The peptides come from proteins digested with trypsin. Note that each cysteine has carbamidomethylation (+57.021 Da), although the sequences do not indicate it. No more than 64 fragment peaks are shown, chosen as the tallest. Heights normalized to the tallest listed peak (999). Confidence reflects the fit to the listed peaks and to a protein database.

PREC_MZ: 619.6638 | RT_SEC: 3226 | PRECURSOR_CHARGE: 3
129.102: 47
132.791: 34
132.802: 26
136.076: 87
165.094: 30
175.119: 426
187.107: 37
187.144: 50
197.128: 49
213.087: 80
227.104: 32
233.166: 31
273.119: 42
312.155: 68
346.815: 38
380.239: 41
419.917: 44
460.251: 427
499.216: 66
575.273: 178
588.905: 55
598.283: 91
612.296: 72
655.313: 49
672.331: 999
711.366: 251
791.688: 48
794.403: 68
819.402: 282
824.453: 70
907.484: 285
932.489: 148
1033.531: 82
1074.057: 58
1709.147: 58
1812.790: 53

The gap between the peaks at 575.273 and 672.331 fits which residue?
The separation is 97.058, consistent with proline (P) at residue mass 97.053.

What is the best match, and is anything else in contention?
1) LPEGSQVLTIFPDVADR - 99%

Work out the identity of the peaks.
175.119	y1
213.087	int. PD
227.104	int. PE
273.119	y2-NH3
312.155	int. PDV
460.251	y4
499.216	int. PEGSQ
575.273	y5
598.283	int. PEGSQV
612.296	b6
655.313	y6-NH3
672.331	y6
711.366	b7
819.402	y7
824.453	b8
907.484	b9-H2O
932.489	y8
1033.531	y9